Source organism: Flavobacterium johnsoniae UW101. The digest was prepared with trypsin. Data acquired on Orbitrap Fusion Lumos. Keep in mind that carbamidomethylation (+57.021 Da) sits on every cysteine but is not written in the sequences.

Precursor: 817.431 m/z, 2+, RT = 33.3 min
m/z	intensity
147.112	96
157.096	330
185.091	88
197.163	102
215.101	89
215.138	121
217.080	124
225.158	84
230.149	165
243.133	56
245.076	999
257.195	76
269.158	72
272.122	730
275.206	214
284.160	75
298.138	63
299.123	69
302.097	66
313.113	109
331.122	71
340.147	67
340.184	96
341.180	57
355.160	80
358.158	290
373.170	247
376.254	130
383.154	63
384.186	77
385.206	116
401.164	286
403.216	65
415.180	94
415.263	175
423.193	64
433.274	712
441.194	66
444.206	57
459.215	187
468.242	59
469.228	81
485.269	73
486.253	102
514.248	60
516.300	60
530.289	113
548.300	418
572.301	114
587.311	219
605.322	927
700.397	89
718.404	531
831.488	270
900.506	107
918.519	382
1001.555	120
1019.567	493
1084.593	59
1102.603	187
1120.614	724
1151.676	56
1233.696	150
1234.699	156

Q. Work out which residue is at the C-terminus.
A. Lysine, symbol K.

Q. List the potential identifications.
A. GVDELTTSLIGN[+0.9840]GTKK
How sure: 0.99

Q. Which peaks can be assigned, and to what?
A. 147.112 [y1]; 275.206 [y2]; 376.254 [y3]; 433.274 [y4]; 548.300 [y5]; 605.322 [y6]; 718.404 [y7]; 831.488 [y8]; 918.519 [y9]; 1019.567 [y10]; 1120.614 [y11]; 1233.696 [y12]; 157.096 [b2]; 272.122 [b3]; 401.164 [b4]; 514.248 [b5]; 257.195 [y2-H2O]; 415.263 [y4-H2O]; 530.289 [y5-H2O]; 587.311 [y6-H2O]; 700.397 [y7-H2O]; 900.506 [y9-H2O]; 1001.555 [y10-H2O]; 1102.603 [y11-H2O]; 383.154 [b4-H2O]; 373.170 [a4]; 486.253 [a5]; 215.101 [internal VD]; 215.138 [internal LT]; 217.080 [internal DE-CO]; 230.149 [internal TK]; 243.133 [internal EL]; 245.076 [internal DE]; 331.122 [internal GN[+0.9840]GT]; 340.147 [internal DEL-H2O]; 358.158 [internal DEL]; 403.216 [internal LTTS]; 1234.699 [y12 13C]

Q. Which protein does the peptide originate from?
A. Peptidase subfamily M16B-like protein (Fjoh_1543, A5FJP3), residues 78 to 93.

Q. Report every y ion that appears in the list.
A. y1, y2, y3, y4, y5, y6, y7, y8, y9, y10, y11 and y12.

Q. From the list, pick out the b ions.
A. b2, b3, b4 and b5.

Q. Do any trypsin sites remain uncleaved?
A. n = 1; after K15.